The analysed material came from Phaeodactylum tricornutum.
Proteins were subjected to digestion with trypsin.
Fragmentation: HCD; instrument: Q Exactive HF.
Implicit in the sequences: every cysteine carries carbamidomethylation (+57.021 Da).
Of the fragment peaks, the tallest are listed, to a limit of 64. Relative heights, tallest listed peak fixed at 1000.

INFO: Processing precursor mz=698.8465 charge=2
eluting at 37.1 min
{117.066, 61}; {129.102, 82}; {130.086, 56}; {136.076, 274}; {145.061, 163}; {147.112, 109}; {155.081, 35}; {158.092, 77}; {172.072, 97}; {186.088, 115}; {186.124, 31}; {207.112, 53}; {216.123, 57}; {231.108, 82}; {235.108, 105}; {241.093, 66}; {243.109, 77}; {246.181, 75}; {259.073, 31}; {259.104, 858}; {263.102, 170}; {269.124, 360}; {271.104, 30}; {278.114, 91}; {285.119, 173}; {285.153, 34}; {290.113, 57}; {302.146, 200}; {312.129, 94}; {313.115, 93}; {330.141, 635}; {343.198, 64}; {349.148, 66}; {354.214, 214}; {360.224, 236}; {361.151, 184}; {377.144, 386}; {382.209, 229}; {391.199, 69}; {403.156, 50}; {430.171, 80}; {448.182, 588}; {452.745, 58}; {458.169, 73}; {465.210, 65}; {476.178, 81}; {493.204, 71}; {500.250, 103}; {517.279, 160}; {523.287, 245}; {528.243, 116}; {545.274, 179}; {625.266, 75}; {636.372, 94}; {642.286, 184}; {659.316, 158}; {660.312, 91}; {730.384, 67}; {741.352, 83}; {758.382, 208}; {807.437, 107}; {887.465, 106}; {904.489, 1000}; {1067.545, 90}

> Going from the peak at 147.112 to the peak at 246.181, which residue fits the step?
For a gap of 99.069, the match is valine (V), with residue mass 99.068.

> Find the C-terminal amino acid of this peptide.
Lysine (K)

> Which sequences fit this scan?
SGNAYPGNLYNVK, probability 99%

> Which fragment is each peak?
117.07 is a2 | 129.10 is y1-H2O | 130.09 is y1-NH3 | 136.08 is immonium Y | 145.06 is b2 | 147.11 is y1 | 155.08 is int. PG | 158.09 is int. NA-CO | 172.07 is int. GN | 186.09 is int. NA | 207.11 is int. AY-CO | 231.11 is a3 | 235.11 is int. AY | 241.09 is b3-H2O | 243.11 is int. GNA | 246.18 is y2 | 259.10 is b3 | 269.12 is int. PGN | 278.11 is int. YN | 285.15 is int. GNL | 302.15 is a4 | 312.13 is b4-H2O | 313.12 is b4-NH3 | 330.14 is b4 | 343.20 is y3-NH3 | 349.15 is int. NAY | 360.22 is y3 | 382.21 is int. PGNL | 391.20 is int. NLY | 452.75 is y8(2+) | 465.21 is a5 | 476.18 is b5-NH3 | 493.20 is b5 | 523.29 is y4 | 545.27 is int. PGNLY | 636.37 is y5 | 659.32 is int. PGNLYN | 807.44 is y7 | 887.47 is y8-NH3 | 904.49 is y8 | 1067.55 is y9